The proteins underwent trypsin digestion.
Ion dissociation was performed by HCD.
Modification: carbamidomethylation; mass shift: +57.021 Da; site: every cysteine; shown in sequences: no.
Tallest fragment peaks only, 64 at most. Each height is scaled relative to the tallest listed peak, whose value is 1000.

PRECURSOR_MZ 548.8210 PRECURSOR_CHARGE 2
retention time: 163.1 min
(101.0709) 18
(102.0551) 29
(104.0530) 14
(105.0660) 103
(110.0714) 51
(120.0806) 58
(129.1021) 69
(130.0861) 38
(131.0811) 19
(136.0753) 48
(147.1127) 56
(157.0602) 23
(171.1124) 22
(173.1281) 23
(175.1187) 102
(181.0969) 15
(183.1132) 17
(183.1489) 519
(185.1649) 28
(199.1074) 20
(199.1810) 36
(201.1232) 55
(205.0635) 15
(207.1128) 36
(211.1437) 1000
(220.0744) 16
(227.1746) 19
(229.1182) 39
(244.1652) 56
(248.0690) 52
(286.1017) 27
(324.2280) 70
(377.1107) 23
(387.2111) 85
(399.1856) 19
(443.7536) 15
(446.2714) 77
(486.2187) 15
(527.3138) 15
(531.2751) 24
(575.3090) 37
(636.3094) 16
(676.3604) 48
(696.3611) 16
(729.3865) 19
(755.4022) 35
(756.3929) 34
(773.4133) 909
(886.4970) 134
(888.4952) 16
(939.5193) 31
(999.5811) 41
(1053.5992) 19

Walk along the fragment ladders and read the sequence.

The neutral mass of the precursor (m/z 548.8210, 2+) is 1095.627 Da.

y series, C-terminal residue first, counted from water plus a proton (19.018):
y1 175.1187: +156.1009 = R
y 446.2714: +271.1527 = unidentified residues
y 575.3090: +129.0376 = E
y 676.3604: +101.0514 = T
y 773.4133: +97.0529 = P
y 886.4970: +113.0837 = L/I
y 999.5811: +113.0841 = L/I
From the last y ion up to MH+: 97.05 = P

b-ion series, N-terminus onward, starting at 1.007 (a proton):
b2 211.1437: +210.1364 = tentatively L/I + P, order unknown
b3 324.2280: +113.0843 = L/I

Partial sequence: PLLPTE[gap 271.1527]R. I and L are not distinguished.

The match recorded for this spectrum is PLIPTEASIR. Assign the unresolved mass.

The gap of 271.1527 is ASI, calculated 271.153.
Total: 1095.629 Da calculated, 1095.627 Da from the precursor.

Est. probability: 0.99
Explained peaks: {"175.1187": "y1", "446.2714": "y4", "575.3090": "y5", "676.3604": "y6", "773.4133": "y7", "387.2111": "y7++", "886.4970": "y8", "443.7536": "y8++", "999.5811": "y9", "211.1437": "b2", "324.2280": "b3", "755.4022": "y7-H2O", "756.3929": "y7-NH3", "183.1489": "a2", "171.1124": "int. PT-CO", "173.1281": "int. SI-CO", "181.0969": "int. PT-H2O", "183.1132": "int. SI-H2O", "199.1074": "int. PT", "199.1810": "int. LI-CO", "201.1232": "int. SI", "227.1746": "int. LI", "399.1856": "int. PTEA", "486.2187": "int. PTEAS", "102.0551": "immonium E"}